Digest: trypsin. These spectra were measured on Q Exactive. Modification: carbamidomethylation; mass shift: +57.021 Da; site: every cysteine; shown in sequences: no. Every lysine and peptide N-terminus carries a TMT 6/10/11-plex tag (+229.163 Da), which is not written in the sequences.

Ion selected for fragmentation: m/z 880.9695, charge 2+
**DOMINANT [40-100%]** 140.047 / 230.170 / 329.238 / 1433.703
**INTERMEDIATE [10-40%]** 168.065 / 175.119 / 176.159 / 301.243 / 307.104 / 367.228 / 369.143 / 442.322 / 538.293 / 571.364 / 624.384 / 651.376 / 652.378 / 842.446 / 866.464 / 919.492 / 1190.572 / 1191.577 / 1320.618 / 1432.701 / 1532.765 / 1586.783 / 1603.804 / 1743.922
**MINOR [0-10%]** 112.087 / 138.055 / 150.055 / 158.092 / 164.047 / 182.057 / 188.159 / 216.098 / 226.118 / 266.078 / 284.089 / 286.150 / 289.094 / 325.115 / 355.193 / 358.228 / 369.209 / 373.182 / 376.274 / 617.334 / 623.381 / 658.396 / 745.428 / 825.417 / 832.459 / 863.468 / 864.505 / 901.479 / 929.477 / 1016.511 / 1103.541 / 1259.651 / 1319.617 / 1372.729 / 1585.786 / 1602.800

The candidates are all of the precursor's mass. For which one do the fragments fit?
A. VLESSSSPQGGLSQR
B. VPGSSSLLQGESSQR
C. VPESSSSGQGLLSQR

VLESSSSPQGGLSQR, candidate A. b and y ions that find a matching peak: 16 for A, 4 for B and 3 for C.

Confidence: high
Fragment ions: y1 (175.119), y6 (617.334), y8 (842.446), y9 (929.477), y10 (1016.511), y11 (1103.541), y12 (1190.572), y13 (1319.617), y14 (1432.701), b1 (329.238), b2 (442.322), b3 (571.364), b4 (658.396), b5 (745.428), b6 (832.459), b7 (919.492), y1-NH3 (158.092), y2-NH3 (286.150), y3-NH3 (373.182), y8-NH3 (825.417), b7-H2O (901.479), a1 (301.243), immonium R-NH3 (112.087), cleaved tag (230.170)